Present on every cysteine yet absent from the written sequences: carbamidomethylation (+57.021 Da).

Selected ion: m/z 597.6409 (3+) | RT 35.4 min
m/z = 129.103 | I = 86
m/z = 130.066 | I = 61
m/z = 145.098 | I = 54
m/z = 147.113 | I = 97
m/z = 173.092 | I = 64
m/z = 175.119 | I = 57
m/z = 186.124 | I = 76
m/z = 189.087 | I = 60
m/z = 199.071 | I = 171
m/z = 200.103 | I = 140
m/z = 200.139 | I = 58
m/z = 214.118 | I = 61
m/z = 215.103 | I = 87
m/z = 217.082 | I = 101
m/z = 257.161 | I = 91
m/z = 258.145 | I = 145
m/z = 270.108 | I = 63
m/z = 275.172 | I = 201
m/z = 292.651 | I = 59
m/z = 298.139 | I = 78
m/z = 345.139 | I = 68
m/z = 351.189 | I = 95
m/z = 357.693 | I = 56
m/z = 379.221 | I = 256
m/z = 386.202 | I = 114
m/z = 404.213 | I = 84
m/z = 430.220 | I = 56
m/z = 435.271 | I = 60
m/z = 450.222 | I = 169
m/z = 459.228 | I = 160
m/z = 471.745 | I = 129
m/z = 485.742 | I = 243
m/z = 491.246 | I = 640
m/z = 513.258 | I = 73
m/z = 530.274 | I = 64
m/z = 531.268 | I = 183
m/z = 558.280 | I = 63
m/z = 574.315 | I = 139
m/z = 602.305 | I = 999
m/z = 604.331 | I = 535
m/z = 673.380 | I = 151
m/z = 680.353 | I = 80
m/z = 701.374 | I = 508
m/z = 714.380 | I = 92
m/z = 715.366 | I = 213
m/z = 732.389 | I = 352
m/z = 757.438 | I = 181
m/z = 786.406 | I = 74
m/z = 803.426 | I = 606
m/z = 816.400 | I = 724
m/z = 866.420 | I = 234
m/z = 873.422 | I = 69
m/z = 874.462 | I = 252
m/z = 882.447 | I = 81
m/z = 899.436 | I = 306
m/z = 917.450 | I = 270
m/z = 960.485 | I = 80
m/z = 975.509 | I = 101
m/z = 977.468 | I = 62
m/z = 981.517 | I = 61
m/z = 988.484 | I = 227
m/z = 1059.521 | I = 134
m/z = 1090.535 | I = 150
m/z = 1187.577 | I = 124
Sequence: RSWTAVDTAAQISEQK (firm, 99%)
Modifications: none; Calculated mass: 1789.8959 Da; Explained intensity: 83%; Cleavages seen: 13 of 15; Source protein: HLA class I histocompatibility antigen, alpha chain E (HLA-E, P13747); Residues: 152-167; Organism: Homo sapiens; Order not fixed by the main ion series: R1-W3
Annotation: {"129.10": "y1-H2O", "145.10": "int. TA-CO", "147.11": "y1", "173.09": "int. TA", "189.09": "int. DT-CO", "199.07": "int. DT-H2O", "200.10": "int. AQ", "215.10": "int. VD", "217.08": "int. DT", "257.16": "y2-H2O", "258.15": "y2-NH3", "275.17": "y2", "292.65": "b5-H2O²⁺", "345.14": "int. SEQ", "351.19": "b6²⁺", "357.69": "y6-H2O²⁺", "386.20": "y3-H2O", "404.21": "y3", "430.22": "b3", "450.22": "b8-H2O²⁺", "459.23": "b8²⁺", "485.74": "b9-H2O²⁺", "491.25": "y4", "513.26": "b4-H2O", "531.27": "b4", "602.31": "b5", "604.33": "y5", "673.38": "a6", "701.37": "b6", "714.38": "y6-H2O", "715.37": "y6-NH3", "732.39": "y6", "786.41": "y7-NH3", "803.43": "y7", "816.40": "b7", "874.46": "y8", "899.44": "b8-H2O", "917.45": "b8", "960.49": "a9", "975.51": "y9", "988.48": "b9", "1059.52": "b10", "1090.54": "y10", "1187.58": "b11"}

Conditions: In terms of species, the sample is from Homo sapiens. MS2 fragmentation method: HCD.